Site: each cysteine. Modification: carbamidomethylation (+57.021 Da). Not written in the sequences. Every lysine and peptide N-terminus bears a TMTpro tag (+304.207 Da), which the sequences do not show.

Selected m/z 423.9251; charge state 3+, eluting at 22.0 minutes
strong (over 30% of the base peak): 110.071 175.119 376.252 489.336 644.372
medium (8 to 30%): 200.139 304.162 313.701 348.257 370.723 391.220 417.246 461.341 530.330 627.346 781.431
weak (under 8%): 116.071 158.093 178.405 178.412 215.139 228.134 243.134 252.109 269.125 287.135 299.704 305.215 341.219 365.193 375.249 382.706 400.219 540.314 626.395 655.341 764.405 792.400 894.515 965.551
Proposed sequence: AIHNLLER
Conf.: 99%
Also possible: none
Mods: only the fixed ones; Formula: C50[13C]7H97N15[15N]2O15; Bond coverage: 7 of 7; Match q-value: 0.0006; Protein: Mediator of RNA polymerase II transcription subunit 13-like (MED13L, Q71F56); Protein positions: 125-132; Organism: Homo sapiens; Neutral mass: 1268.753 Da
Ion assignments: 110.071 = imm. H; 158.093 = y1-NH3; 175.119 = y1; 200.139 = NL-CO internal; 215.139 = LE-CO internal; 228.134 = NL internal; 243.134 = LE internal; 252.109 = HN internal; 287.135 = y2-NH3; 304.162 = y2; 305.215 = intact tag; 313.701 = b3 2+; 341.219 = NLL internal; 348.257 = a1; 365.193 = IHN internal; 370.723 = b4 2+; 376.252 = b1; 382.706 = y6-NH3 2+; 391.220 = y6 2+; 400.219 = y3-NH3; 417.246 = y3; 461.341 = a2; 489.336 = b2; 530.330 = y4; 626.395 = b3; 627.346 = y5-NH3; 644.372 = y5; 764.405 = y6-NH3; 781.431 = y6; 894.515 = y7

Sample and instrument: Biological source: Homo sapiens. The sample: strain: HCT116; material: cell lysate; extract: soluble fraction after 48-58 °C heat gradient; multiplexed treatments: water control, O-acetyl-ADP-ribose, ADP-ribose, nicotinamide, NAD, AMP (1 mM each). Proteins were digested with trypsin. Acquisition: HCD on Orbitrap Fusion Lumos.